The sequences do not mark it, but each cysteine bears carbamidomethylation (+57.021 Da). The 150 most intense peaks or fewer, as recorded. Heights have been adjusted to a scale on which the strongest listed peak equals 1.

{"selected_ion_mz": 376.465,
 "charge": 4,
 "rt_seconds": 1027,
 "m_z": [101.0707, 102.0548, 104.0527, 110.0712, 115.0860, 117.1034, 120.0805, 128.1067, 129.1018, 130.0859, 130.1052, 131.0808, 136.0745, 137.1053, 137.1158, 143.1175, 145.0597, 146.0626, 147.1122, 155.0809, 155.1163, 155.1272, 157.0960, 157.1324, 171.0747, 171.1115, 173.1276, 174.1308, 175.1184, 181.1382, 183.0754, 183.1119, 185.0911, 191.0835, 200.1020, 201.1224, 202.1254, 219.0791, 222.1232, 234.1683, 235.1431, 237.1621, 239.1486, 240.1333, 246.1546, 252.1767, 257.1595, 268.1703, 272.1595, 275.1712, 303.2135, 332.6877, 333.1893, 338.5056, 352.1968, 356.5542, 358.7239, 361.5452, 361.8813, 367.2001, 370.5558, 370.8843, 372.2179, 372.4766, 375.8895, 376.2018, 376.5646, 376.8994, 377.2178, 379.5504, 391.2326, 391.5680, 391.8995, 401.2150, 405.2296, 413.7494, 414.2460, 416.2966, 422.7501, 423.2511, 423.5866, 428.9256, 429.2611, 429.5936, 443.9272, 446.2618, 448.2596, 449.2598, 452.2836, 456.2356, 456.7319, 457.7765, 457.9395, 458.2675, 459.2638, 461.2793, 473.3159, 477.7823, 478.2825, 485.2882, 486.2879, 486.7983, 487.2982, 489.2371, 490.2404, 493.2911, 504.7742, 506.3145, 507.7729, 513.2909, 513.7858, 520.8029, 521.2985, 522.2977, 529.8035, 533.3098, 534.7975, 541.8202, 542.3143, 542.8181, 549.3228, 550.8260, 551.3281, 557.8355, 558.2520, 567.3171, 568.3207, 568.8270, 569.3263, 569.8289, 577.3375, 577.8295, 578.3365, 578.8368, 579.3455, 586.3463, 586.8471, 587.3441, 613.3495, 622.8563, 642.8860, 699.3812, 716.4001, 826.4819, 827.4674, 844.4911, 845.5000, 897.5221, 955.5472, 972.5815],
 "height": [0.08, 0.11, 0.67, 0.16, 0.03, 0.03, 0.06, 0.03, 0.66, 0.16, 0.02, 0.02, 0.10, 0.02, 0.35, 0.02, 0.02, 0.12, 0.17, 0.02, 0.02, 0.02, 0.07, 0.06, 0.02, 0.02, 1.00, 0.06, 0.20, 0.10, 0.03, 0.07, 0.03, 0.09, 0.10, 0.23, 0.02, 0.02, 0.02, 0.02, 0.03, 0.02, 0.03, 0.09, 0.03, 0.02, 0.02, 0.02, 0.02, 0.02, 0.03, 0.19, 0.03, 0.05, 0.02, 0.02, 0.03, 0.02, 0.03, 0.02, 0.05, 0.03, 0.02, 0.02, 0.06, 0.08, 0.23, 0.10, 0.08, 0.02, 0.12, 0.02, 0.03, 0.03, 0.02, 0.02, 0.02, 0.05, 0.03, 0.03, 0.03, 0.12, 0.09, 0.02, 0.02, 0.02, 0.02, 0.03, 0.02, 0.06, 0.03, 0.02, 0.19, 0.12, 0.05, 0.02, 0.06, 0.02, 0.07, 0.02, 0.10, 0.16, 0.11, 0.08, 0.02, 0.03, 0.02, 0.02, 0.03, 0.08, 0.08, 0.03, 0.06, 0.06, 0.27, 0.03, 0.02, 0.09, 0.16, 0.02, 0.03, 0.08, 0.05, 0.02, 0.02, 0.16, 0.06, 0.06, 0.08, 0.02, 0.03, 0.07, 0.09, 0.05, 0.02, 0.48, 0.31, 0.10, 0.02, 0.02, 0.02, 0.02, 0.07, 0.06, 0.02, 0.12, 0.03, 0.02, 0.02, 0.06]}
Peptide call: MSLAQKKDRVAQK (prob. 0.99)
Modified residues: none
Bonds covered: 9 of 12
Source protein: Large ribosomal subunit protein uL18 (RPL5, P46777)
Location: 271-283
Neutral mass: 1501.831 Da
Peak assignments:
101.0707: immonium Q
104.0527: immonium M
129.1018: y(1)-H2O
130.0859: y(1)-NH3
130.1052: y(1)-H2O isotope
147.1122: y(1)
191.0835: a(2)
219.0791: b(2)
257.1595: y(2)-H2O
272.1595: internal SLA
275.1712: y(2)
391.2326: y(10) 3+
391.5680: y(10) 3+ isotope
391.8995: y(10) 3+ 2nd isotope
413.7494: y(7)-H2O 2+
422.7501: y(7) 2+
423.2511: y(7) 2+ isotope
428.9256: y(11) 3+
429.2611: y(11) 3+ isotope
429.5936: y(11) 3+ 2nd isotope
457.9395: y(12) 3+
478.2825: y(8)-NH3 2+
486.7983: y(8) 2+
487.2982: y(8) 2+ isotope
541.8202: y(9)-H2O 2+
542.3143: y(9)-NH3 2+
542.8181: y(9)-NH3 2+ isotope
550.8260: y(9) 2+
551.3281: y(9) 2+ isotope
577.3375: y(10)-H2O 2+
577.8295: y(10)-NH3 2+
578.3365: y(10)-NH3 2+ isotope
578.8368: y(10)-NH3 2+ 2nd isotope
586.3463: y(10) 2+
586.8471: y(10) 2+ isotope
587.3441: y(10) 2+ 2nd isotope
642.8860: y(11) 2+
699.3812: y(6)-NH3
716.4001: y(6)
826.4819: y(7)-H2O
827.4674: y(7)-NH3
844.4911: y(7)
845.5000: y(7) isotope
972.5815: y(8)

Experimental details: The origin of the sample is Homo sapiens. Digestion protease: trypsin. The experiment used HCD for fragmentation.